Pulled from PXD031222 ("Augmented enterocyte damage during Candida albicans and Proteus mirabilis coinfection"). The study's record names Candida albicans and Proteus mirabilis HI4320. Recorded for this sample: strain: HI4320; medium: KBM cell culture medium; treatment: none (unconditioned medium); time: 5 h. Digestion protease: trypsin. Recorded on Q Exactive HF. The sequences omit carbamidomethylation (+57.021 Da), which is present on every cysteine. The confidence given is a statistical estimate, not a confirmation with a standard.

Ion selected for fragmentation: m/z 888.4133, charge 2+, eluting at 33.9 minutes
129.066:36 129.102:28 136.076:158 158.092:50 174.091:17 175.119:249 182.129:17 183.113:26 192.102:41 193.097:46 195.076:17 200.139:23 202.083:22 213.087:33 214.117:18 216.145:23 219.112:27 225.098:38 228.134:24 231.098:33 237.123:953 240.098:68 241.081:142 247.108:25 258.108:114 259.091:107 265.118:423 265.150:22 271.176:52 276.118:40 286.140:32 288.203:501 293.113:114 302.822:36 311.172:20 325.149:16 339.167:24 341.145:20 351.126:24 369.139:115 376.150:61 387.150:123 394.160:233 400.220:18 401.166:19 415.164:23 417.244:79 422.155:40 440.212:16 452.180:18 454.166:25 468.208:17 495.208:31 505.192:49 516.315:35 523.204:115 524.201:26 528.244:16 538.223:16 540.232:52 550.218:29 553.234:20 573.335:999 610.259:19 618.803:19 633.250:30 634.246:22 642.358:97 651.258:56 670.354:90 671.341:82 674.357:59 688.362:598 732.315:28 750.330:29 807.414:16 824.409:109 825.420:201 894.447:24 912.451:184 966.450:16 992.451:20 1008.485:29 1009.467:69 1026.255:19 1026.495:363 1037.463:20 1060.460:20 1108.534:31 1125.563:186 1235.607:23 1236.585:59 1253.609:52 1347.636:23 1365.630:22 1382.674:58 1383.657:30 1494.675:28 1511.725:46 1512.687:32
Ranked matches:
1. TYEEQVNSHN[Deamidated]GVEIR 99%
Mods: deamidation on N10
Calculated mass: 1774.8122 Da
Error: -0.1 ppm
Bonds covered: 13 of 14
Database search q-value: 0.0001
From protein: Phosphoribosylformylglycinamidine synthase (purL, B4EZW3)
Taxon: Proteus mirabilis
Fragment ions:
573.335,y5
237.123,a2
688.362,y6
288.203,y2
265.118,b2
1026.495,y9
175.119,y1
394.160,b3
825.420,y7
1125.563,y10
912.451,y8
136.076,immonium Y
241.081,internal EE-H2O
387.150,internal EEQ
523.204,b4
369.139,internal EEQ-H2O
293.113,internal YE
258.108,internal EQ
259.091,internal EE
670.354,y6-H2O
671.341,y6-NH3
417.244,y3
1009.467,y9-NH3
240.098,internal EQ-H2O
376.150,b3-H2O
1236.585,y11-NH3
1382.674,y12
651.258,b5
271.176,y2-NH3
158.092,y1-NH3
505.192,b4-H2O
422.155,internal YEE
225.098,internal SH
516.315,y4
231.098,internal EE-CO
286.140,internal GVE
1108.534,y10-NH3
495.208,a4
633.250,b5-H2O
750.330,b6
1008.485,y9-H2O
732.315,b6-H2O
1494.675,y13-NH3
454.166,internal NSHN[Deamidated]
247.108,b2-H2O
228.134,internal QV
894.447,y8-H2O
1235.607,y11-H2O
200.139,internal QV-CO
202.083,internal NS
1365.630,y12-NH3
401.166,internal N[Deamidated]GVE
618.803,y11-NH3(2+)
400.220,y3-NH3
214.117,internal VN
807.414,y7-H2O